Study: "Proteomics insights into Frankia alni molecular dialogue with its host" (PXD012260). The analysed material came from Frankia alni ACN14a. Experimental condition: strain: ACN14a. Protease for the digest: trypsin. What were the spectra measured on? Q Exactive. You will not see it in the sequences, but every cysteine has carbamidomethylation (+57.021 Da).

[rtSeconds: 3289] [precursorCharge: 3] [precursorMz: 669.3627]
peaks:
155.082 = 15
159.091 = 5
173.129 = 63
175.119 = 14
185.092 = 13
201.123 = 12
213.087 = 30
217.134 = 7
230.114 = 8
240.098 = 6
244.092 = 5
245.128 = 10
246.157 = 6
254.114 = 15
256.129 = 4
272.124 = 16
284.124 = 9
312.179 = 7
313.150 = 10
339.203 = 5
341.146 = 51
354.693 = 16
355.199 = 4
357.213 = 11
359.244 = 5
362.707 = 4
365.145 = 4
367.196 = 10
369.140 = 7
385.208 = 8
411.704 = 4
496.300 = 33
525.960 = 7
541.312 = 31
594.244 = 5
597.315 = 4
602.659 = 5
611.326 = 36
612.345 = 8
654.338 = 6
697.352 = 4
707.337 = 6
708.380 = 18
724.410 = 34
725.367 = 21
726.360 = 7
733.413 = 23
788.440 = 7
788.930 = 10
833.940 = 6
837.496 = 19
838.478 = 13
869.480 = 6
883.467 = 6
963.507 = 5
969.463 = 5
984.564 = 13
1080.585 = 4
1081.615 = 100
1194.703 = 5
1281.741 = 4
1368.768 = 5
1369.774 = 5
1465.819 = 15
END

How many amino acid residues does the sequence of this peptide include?
Its length is 18 residues.

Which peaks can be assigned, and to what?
[(175.119, "y1"), (246.157, "y2"), (359.244, "y3"), (496.300, "y4"), (611.326, "y5"), (724.410, "y6"), (362.707, "y6 2+"), (837.496, "y7"), (984.564, "y8"), (1081.615, "y9"), (541.312, "y9 2+"), (1194.703, "y10"), (1281.741, "y11"), (1368.768, "y12"), (1465.819, "y13"), (733.413, "y13 2+"), (602.659, "y16 3+"), (201.123, "b2"), (788.440, "y14-H2O 2+"), (788.930, "y14-NH3 2+"), (707.337, "b7-H2O"), (173.129, "a2"), (185.092, "internal-PS"), (213.087, "internal-PD"), (217.134, "internal-PF-CO"), (244.092, "internal-DQ"), (245.128, "internal-PF"), (254.114, "internal-PSS-H2O"), (272.124, "internal-PSS"), (313.150, "internal-QPS"), (341.146, "internal-PDQ"), (385.208, "internal-PSSL"), (1369.774, "y12 isotope")]

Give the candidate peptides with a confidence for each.
TVPDQPSSLPFIIDHIAR (confident, 99%)